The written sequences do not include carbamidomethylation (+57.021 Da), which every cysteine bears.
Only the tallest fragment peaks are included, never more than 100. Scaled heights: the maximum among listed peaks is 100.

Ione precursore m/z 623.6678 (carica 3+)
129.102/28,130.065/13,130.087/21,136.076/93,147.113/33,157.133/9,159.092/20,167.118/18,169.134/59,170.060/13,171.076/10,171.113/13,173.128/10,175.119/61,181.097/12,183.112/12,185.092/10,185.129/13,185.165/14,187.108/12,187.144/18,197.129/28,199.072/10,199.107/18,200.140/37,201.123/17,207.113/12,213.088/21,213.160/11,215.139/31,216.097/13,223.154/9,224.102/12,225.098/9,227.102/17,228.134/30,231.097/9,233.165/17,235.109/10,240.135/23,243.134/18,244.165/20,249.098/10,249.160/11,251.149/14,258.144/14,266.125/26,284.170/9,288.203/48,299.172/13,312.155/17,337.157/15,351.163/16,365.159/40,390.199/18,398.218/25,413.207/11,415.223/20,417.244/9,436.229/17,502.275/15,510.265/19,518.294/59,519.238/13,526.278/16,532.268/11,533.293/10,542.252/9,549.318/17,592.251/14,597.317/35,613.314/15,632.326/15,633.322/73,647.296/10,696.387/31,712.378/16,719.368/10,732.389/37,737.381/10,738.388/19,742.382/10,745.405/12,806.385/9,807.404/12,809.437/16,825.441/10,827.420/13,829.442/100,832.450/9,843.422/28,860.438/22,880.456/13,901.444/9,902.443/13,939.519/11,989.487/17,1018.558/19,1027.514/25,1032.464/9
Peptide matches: no peptide assigned

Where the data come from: Species listed for the study: Caenorhabditis elegans and Homo sapiens. Protease used: trypsin. Mass spectrometer Q Exactive HF, fragmentation HCD.